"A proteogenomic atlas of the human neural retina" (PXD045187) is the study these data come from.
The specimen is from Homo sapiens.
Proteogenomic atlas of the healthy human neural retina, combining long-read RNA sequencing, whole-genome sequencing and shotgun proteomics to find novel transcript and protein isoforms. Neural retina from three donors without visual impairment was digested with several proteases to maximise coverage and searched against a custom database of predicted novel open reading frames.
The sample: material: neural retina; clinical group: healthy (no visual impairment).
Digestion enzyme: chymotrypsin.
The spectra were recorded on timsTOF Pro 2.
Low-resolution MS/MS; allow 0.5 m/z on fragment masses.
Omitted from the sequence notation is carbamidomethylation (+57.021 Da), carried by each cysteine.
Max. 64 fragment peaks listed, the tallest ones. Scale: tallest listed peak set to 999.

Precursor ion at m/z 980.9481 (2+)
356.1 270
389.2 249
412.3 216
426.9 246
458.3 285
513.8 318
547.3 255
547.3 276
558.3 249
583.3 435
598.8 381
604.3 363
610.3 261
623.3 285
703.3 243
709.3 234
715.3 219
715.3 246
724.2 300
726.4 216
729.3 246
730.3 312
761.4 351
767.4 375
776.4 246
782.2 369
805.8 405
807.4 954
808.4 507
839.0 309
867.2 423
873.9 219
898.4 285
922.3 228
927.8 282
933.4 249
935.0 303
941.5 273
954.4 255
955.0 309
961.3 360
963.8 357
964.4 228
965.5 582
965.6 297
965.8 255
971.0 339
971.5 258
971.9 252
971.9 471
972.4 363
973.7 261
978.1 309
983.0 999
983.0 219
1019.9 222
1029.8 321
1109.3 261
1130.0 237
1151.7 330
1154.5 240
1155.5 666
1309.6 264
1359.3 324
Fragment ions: b10^2 (513.8); b5 (583.3); y5 (623.3); b7 (767.4); y7 (807.4); y7 13C (808.4); precursor-H2O^2 (971.9); b11 (1154.5)
Proposed peptide: TRPDLPSGDSQPSLDQTM[Oxidation], probability 80% / another sequence or form, probability 20%